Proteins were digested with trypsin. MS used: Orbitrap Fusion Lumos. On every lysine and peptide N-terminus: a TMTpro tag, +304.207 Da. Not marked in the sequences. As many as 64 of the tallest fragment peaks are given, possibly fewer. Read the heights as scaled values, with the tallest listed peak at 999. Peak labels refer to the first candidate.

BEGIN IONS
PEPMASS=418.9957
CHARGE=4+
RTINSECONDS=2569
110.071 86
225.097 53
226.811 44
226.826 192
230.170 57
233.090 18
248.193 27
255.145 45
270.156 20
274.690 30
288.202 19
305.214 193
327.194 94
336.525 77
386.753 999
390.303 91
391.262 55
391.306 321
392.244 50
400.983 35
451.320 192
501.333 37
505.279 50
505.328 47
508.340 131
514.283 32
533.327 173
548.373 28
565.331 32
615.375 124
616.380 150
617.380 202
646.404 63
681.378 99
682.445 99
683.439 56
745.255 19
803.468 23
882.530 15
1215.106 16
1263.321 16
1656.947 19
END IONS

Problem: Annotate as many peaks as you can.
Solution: 305.214 [intact tag], 451.320 [y1], 533.327 [b2], 508.340 [y2], 110.071 [immonium H], 336.525 [b6(3+)], 646.404 [b3], 505.279 [y7-H2O(2+)], 505.328 [a2], 514.283 [y7(2+)], 803.468 [y5]

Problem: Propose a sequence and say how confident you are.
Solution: DLLHSHGTGK
Match confidence: 99%

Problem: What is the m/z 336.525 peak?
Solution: The identity of the m/z 336.525 peak is b6(3+): the first 6 residues (DLLHSH), charge 3+.